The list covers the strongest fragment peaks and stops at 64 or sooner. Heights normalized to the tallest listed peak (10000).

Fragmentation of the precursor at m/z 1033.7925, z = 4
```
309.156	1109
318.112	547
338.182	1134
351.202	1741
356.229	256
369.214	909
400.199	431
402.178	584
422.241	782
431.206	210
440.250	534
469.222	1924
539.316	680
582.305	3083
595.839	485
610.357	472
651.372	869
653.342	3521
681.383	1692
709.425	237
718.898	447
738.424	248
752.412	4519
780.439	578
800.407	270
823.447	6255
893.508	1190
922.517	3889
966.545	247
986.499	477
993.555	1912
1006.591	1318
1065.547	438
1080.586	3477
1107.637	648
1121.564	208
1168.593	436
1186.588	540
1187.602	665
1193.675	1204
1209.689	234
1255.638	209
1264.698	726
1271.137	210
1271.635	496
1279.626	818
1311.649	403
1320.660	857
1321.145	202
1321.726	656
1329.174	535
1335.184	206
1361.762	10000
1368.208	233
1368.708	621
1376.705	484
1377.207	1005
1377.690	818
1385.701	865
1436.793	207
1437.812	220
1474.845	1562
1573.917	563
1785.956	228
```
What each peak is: y2 (338.182); y3 (469.222); y4 (582.305); y5 (653.342); y6 (752.412); y7 (823.447); y8 (922.517); y9 (993.555); y10 (1080.586); y11 (1193.675); y12 (1264.698); y13 (1361.762); y13++ (681.383); y14 (1474.845); y15 (1573.917); b3 (356.229); b8 (893.508); b9 (1006.591); b10 (1107.637); b13 (1436.793); b13++ (718.898); b21++ (1186.588); b22++ (1279.626); b23++ (1329.174); b24++ (1385.701); b11-H2O++ (595.839); b23-NH3++ (1320.660); b24-H2O++ (1376.705); int PAIS (369.214); int NWV (400.199); int WTN (402.178); int PAISA (440.250); int PAISAV (539.316); int PPETLI (651.372); b24-H2O++ M+1 (1377.207)
Candidate: LNKPPETLITTIDSSSSWWTNWVIPAISAVAVALMYR at M+1
Confidence in the match: 90%
Formula: C191H296N46O54S
Matched intensity: 82%
Species: Homo sapiens

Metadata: Sample origin: Homo sapiens. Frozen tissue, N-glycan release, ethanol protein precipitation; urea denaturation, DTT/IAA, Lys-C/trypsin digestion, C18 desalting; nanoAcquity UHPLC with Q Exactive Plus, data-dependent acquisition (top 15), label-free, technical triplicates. The sample: material: lung tissue; clinical group: lung adenocarcinoma tumor; method: nanoLC-MS/MS, Q Exactive Plus, data-dependent, label-free. The digest was prepared with trypsin. Fragmentation used: HCD.